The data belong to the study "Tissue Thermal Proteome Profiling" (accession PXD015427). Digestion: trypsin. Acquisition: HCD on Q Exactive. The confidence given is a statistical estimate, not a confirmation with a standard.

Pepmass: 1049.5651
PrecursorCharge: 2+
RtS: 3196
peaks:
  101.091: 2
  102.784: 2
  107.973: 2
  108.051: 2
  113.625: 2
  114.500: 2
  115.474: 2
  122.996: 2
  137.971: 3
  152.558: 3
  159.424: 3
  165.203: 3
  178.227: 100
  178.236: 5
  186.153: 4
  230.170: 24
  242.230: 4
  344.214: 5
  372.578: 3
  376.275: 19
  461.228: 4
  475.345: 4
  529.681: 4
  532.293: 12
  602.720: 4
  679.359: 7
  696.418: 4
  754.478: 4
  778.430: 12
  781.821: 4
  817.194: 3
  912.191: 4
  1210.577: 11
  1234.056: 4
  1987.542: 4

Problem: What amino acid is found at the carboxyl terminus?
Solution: K (lysine).

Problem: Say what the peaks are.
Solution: 376.275 is y1, 475.345 is y2, 344.214 is b1, 532.293 is b3, 679.359 is b4, 778.430 is b5, 1210.577 is b9, 230.170 is cleaved tag

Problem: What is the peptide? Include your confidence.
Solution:
  [TMT6plex]-NTSFVTSEDLNWVK[TMT6plex] - secure, 99%

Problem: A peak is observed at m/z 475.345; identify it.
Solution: The ion y2 accounts for m/z 475.345: the last 2 residues (VK), charge 1+.

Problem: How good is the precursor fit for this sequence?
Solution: Computed m/z 1049.5647, giving +0.4 ppm error.

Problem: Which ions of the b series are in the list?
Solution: b1, b3, b4, b5 and b9.